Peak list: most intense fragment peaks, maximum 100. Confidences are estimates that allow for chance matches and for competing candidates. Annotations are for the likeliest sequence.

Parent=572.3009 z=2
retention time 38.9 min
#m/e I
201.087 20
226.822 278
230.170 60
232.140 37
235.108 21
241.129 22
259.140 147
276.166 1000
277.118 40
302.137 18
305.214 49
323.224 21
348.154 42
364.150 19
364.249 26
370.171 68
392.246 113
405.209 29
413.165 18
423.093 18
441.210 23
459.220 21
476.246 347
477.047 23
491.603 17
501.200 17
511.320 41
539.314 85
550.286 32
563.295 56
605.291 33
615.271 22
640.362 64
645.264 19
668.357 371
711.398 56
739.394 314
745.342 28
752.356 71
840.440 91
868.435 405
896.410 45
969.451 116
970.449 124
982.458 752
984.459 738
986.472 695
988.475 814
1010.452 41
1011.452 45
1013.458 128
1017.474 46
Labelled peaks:
y(2): 276.166
y(3): 405.209
y(4): 476.246
y(5): 605.291
y(6): 752.356
b(1): 392.246
b(2): 539.314
b(3): 668.357
b(4): 739.394
b(5): 868.435
y(2)-NH3: 259.140
y(4)-NH3: 459.220
a(1): 364.249
a(2): 511.320
a(3): 640.362
a(4): 711.398
a(5): 840.440
parent-H2O²⁺: 563.295
internal EA: 201.087
internal FE: 277.118
internal AET: 302.137
internal FEA: 348.154
intact tag: 305.214
Peptide call: [TMTpro]-SFEAETR [near certain, 99%]
Chemical formula: C43[13C]7H79N11[15N]2O17; Error: -1.7 ppm; Share of listed intensity explained: 45%; Bonds covered: 5 of 6; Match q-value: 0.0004; Protein's organism: Bdellovibrio bacteriovorus; Measured neutral mass: 1142.587 Da; Residues the ladder does not order: T6-R7

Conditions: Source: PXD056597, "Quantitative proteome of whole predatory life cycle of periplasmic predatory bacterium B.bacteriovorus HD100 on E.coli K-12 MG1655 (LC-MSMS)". Species: Bdellovibrio bacteriovorus HD100. The study measures the proteome of the predatory bacterium Bdellovibrio bacteriovorus HD100 across its whole predatory life cycle on Escherichia coli K-12 MG1655 prey, sampling from 15 min to 7 h after mixing, plus attack-phase predator and prey-only controls. Each biological replicate (five in total) was TMTpro 18-plex labelled with a pooled reference, then fractionated at high pH before LC-MS/MS. Experimental condition: strain: HD100 and K-12 MG1655; material: cell pellet; genotype: wild type; medium: Ca/HEPES buffer. The digest was prepared with trypsin. Instrument = Orbitrap Fusion Lumos.